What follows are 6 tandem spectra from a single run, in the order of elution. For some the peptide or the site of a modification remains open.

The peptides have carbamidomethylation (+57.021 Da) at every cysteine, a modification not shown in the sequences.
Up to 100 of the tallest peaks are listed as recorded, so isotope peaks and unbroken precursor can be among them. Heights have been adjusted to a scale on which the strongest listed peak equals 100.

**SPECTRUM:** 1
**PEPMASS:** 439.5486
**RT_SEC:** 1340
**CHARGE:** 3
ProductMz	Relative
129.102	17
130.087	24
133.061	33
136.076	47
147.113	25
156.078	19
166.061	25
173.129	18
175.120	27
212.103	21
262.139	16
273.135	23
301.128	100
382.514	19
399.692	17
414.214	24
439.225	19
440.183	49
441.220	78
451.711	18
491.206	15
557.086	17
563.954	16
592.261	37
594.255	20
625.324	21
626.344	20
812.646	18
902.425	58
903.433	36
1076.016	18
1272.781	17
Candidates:
  IYHPNVTNDDK with an M+1 precursor - 99%
Fragment annotation:
y8+ 902.425
imm Y 136.076
y5+ 592.261
y8+ isotope 903.433
y1+ 147.113
y1-NH3+ 130.087
b3+ 414.214
y8++ 451.711
y1-H2O+ 129.102
y2+ 262.139
y4+ 491.206

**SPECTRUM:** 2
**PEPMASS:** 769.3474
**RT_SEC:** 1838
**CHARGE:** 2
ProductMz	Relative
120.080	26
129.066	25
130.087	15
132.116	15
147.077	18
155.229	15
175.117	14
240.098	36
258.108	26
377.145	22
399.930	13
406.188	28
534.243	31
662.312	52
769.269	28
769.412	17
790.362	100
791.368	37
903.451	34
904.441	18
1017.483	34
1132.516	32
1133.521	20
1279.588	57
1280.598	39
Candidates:
  EQFDNIQQQCAR with an M+1 precursor - 99%
Fragment annotation:
y6+ 790.362
y10+ 1279.588
y5+ 662.312
y10+ isotope 1280.598
y6+ isotope 791.368
b2-H2O+ 240.098
y7+ 903.451
y8+ 1017.483
y9+ 1132.516
y4+ 534.243
y3+ 406.188
imm F 120.080
b2+ 258.108
FDN internal 377.145
y9+ isotope 1133.521
y1+ 175.117

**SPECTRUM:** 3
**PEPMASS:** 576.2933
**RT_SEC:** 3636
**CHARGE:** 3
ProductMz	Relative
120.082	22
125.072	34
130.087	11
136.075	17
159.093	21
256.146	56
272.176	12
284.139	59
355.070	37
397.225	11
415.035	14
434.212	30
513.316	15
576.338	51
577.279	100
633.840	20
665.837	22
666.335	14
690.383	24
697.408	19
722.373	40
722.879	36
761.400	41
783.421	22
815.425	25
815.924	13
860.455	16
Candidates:
  PWLGFEHVTM[Oxidation]APIGR - 90%
Fragment annotation:
b2+ 284.139
a2+ 256.146
y7+ 761.400
y13++ 722.373
y13++ isotope 722.879
b7++ 434.212
y14++ 815.425
y12++ 665.837
y14-CH4SO++ 783.421
imm F 120.082
imm W 159.093
y8+ 860.455
y5+ 513.316
y12++ isotope 666.335
y14++ isotope 815.924
b3+ 397.225

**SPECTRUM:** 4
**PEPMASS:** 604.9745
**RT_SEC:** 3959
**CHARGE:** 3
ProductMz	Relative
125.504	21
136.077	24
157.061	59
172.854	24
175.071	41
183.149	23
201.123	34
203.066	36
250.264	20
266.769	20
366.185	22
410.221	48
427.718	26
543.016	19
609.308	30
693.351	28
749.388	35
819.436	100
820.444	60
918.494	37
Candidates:
  SDLDIDHVVPLSNAW[Trp->Kynurenin]K - 35%
Fragment annotation:
y7+ 819.436
y7+ isotope 820.444
y7++ 410.221
a2+ 175.071
b2+ 203.066
y13++ 749.388
LS internal 201.123

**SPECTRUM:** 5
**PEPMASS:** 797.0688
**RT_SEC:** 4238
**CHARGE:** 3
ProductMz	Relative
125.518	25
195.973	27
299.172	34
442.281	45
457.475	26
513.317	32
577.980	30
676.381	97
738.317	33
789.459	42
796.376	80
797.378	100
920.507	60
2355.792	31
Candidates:
  GIQINDPSINDDSVMIYAPAVR with an M+1 precursor - 85%
Fragment annotation:
y6+ 676.381
y8+ 920.507
y4+ 442.281
y7+ 789.459
b3+ 299.172
y5+ 513.317

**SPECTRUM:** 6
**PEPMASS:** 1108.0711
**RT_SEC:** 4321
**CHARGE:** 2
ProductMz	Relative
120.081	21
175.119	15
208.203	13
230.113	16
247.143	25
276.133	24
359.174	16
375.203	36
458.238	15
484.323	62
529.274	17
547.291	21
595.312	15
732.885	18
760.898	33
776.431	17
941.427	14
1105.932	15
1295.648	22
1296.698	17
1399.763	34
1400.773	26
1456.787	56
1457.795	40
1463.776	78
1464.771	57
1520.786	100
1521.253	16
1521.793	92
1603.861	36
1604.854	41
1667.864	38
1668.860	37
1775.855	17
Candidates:
  VFQTAFGPAGTM[Oxidation]LTYEPIVR with an M+1 precursor - 90%
Fragment annotation:
y14+ 1520.786
y14+ isotope 1521.793
y13+ 1463.776
y4+ 484.323
y13+ isotope 1464.771
y14-CH4SO+ 1456.787
y15-CH4SO+ isotope 1604.854
y14-CH4SO+ isotope 1457.795
y15+ 1667.864
y15+ isotope 1668.860
b3+ 375.203
y15-CH4SO+ 1603.861
y13-CH4SO+ 1399.763
y14++ 760.898
y13-CH4SO+ isotope 1400.773
b2+ 247.143
FQ internal 276.133
y11+ 1295.648
b5+ 547.291
imm F 120.081
b5-H2O+ 529.274
y6+ 776.431
QT internal 230.113
y1+ 175.119
b4-H2O+ 458.238

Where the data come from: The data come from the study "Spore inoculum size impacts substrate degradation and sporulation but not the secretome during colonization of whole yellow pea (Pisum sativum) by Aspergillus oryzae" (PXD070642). The study's record names Lathyrus oleraceus and Aspergillus oryzae RIB40. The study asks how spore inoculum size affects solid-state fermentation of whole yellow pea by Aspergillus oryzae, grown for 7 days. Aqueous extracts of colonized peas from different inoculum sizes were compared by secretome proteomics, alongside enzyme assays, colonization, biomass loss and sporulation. Recorded for this sample: material: aqueous extract of colonized pea; time: 7 days; medium: whole yellow pea (solid-state fermentation). Digestion protease: trypsin. Acquisition instrument: Orbitrap Exploris 480.